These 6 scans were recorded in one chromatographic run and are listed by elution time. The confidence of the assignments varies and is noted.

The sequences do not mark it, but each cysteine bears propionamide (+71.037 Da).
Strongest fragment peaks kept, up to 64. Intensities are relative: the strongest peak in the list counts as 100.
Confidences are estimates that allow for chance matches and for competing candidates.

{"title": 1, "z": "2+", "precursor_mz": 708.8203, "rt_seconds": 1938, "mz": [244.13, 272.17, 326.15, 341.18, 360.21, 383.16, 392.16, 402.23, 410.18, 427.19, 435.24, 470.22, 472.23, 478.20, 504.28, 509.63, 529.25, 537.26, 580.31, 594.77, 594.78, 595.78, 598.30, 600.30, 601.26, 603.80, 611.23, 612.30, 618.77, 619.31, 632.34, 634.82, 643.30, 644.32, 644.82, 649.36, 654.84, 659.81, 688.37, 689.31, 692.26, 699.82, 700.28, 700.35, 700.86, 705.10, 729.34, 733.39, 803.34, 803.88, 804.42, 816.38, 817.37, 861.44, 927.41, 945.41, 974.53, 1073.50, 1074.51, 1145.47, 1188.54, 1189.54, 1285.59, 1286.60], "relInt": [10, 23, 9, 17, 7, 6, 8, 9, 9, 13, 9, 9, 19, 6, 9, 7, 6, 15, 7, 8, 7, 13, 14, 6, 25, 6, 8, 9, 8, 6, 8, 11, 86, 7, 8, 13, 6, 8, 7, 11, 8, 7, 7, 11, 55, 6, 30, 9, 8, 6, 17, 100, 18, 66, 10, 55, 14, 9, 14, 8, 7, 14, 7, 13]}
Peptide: MPDKESMYYPR
Conf.: 0.99
Explained intensity: 48%
Organism: Homo sapiens
Peaks accounted for: 244.13: internal-DK, 272.17: y2, 341.18: internal-PDK, 435.24: y3, 470.22: internal-PDKE, 472.23: b4, 537.26: y8^2, 594.77: y9^2, 598.30: y4, 601.26: b5, 643.30: y10^2, 699.82: precursor-H2O^2, 729.34: y5, 816.38: y6, 927.41: y7-H2O, 945.41: y7, 1073.50: y8, 1145.47: b9, 1188.54: y9, 1285.59: y10

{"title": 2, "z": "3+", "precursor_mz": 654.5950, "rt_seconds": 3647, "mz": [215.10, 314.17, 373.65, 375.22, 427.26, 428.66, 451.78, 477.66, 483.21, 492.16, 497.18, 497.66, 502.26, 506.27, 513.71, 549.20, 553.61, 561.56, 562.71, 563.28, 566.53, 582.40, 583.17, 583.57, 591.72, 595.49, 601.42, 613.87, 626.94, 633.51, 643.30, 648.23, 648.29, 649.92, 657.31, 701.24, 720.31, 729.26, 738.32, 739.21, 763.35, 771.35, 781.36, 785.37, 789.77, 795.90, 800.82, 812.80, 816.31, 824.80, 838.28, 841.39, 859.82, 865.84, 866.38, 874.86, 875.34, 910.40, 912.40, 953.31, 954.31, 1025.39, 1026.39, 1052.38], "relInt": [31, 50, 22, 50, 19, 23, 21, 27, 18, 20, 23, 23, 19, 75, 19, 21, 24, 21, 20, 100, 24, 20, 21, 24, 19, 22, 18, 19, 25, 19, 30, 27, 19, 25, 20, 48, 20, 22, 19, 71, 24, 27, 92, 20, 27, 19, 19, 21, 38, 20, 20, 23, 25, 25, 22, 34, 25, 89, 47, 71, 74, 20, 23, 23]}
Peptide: DVVIQDDDVECTMVEK with an iron(III) ion in place of three protons (+52.911 Da); the site is not settled
Conf.: 0.90
Peaks accounted for: 215.10: b2, 314.17: b3, 375.22: y3, 427.26: b4, 506.27: y4, 763.35: y6-H2O, 781.36: y6, 824.80: y13^2, 838.28: b7, 865.84: y14-NH3^2, 910.40: y7, 953.31: b8, 954.31: b8+i, 1052.38: b9

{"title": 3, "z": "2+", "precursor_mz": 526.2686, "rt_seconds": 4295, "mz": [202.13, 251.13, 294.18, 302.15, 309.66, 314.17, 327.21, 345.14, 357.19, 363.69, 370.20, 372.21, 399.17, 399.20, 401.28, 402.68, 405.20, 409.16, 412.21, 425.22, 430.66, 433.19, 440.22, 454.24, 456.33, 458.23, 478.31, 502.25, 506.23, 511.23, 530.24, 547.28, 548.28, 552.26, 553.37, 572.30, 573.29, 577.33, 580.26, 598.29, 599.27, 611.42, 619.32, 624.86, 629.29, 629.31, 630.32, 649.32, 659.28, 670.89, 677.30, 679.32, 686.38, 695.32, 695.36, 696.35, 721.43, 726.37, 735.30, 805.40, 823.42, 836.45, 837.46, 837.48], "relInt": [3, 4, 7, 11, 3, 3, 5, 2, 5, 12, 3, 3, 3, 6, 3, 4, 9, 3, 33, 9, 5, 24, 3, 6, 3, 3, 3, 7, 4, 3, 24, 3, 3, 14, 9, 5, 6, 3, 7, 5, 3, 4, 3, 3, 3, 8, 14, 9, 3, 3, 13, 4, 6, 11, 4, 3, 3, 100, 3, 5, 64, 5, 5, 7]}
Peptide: DLPPGFMFK
Conf.: 0.99
Explained intensity: 56%
Organism: Homo sapiens
Peaks accounted for: 294.18: y2, 302.15: internal-PGF, 363.69: y6^2, 399.20: internal-PPGF, 412.21: y7^2, 425.22: y3, 433.19: internal-PGFM, 530.24: internal-PPGFM, 572.30: y4, 580.26: internal-PGFMF, 629.31: y5, 726.37: y6, 823.42: y7

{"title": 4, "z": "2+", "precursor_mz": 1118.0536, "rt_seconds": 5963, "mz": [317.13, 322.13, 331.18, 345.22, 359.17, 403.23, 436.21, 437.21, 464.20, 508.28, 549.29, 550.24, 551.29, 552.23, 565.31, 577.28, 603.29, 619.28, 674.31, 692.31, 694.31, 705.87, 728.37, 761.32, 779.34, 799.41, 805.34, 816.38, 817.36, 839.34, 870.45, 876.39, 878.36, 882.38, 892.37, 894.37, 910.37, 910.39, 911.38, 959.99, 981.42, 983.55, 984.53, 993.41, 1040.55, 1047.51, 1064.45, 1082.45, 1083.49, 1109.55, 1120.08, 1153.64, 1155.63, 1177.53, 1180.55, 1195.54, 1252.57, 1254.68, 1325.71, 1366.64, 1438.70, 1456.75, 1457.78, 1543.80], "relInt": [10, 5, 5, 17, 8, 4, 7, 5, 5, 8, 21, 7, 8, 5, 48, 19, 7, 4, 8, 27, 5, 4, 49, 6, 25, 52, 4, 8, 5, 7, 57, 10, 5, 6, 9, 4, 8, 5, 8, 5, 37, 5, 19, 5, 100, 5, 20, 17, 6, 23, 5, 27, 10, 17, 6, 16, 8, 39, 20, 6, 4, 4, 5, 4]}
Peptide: AACFLDSMATLGLAAYGYGIR
Conf.: 0.99
Explained intensity: 75%
Peaks accounted for: 317.13: b3, 345.22: y3, 464.20: b4, 508.28: y4, 549.29: a5, 565.31: y5, 577.28: b5, 674.31: b6-H2O, 692.31: b6, 728.37: y6, 761.32: b7-H2O, 779.34: b7, 799.41: y7, 870.45: y8, 882.38: a8, 892.37: b8-H2O, 910.39: b8, 959.99: y18^2, 981.42: b9, 1040.55: y10, 1064.45: b10-H2O, 1082.45: b10, 1153.64: y11, 1177.53: b11-H2O, 1195.54: b11, 1252.57: b12, 1254.68: y12, 1325.71: y13, 1456.75: y14, 1543.80: y15

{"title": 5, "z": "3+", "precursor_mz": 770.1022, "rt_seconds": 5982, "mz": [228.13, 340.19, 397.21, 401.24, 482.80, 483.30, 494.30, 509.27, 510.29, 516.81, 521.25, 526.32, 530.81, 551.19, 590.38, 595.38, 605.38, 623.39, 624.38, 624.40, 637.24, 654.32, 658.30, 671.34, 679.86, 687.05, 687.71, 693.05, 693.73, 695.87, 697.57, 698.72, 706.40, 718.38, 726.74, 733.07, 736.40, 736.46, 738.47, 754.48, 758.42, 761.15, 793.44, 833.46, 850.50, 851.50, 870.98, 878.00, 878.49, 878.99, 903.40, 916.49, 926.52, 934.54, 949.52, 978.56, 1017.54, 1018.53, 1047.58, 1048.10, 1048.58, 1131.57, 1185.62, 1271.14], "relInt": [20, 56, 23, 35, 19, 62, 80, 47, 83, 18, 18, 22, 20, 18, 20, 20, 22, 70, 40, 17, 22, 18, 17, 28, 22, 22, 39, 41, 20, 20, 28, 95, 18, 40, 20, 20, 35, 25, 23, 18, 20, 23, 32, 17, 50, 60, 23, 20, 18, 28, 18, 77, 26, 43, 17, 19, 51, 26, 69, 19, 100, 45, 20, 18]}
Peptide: LTPELGLILNLNTN[Deamidated]GLHSFLK
Conf.: 0.95
Explained intensity: 31%
Organism: Homo sapiens
Peaks accounted for: 397.21: internal-PELG, 401.24: y7^2, 494.30: y4, 509.27: y9^2, 510.29: internal-PELGL, 671.34: y12-NH3^2, 679.86: y12^2, 736.40: y13^2, 878.00: y16^2, 916.49: y8, 934.54: y17^2, 1017.54: y9, 1047.58: y19^2, 1131.57: y10

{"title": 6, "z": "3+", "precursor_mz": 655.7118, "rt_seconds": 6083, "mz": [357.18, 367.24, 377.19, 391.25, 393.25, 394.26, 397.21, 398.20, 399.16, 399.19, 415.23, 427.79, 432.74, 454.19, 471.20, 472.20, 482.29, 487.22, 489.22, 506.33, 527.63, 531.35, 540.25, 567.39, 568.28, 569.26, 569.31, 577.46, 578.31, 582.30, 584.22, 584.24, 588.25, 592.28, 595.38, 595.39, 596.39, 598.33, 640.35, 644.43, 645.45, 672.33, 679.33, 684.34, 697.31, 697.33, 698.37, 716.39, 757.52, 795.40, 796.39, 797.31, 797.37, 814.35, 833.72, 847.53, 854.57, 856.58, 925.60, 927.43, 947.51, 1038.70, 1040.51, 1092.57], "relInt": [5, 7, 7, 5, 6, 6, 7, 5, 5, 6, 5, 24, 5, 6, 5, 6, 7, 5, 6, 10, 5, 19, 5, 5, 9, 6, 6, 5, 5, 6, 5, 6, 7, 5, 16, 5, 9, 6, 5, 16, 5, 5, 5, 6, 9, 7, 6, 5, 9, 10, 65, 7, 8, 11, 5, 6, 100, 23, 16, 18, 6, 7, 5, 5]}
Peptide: IN[Deamidated]QDPQVMLAPLISIALK
Conf.: 0.80
Other contenders: INQ[Deamidated]DPQVMLAPLISIALK, 0.15
Organism: Homo sapiens
Peaks accounted for, taking the likeliest candidate: 357.18: b3, 427.79: y8^2, 454.19: b4-H2O, 472.20: b4, 531.35: y5, 569.26: b5, 569.31: internal-PQVML, 595.38: internal-PLISIA, 640.35: internal-PQVMLA, 644.43: y6, 697.31: b6, 757.52: y7, 796.39: b7, 854.57: y8, 925.60: y9, 927.43: b8, 1038.70: y10, 1040.51: b9

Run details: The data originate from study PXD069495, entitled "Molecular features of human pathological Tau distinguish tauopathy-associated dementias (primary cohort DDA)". The sample material stems from Homo sapiens. Pathological Tau was isolated from post-mortem brains of people with different tauopathies (Alzheimer disease, familial AD, chronic traumatic encephalopathy, corticobasal degeneration, Pick's disease, progressive supranuclear palsy, dementia with Lewy bodies) and healthy controls to map disease-specific post-translational modifications. This subset holds data-dependent acquisition runs of sarkosyl-insoluble Tau fractions from Alzheimer disease and chronic traumatic encephalopathy cases. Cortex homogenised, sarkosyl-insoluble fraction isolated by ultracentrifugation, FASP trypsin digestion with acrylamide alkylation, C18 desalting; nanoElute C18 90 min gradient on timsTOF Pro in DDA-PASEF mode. Sample details: material: cerebral cortex; clinical group: Alzheimer disease; extract: sarkosyl-insoluble fraction. Digestion: trypsin. Tandem mass spectra were obtained on timsTOF Pro.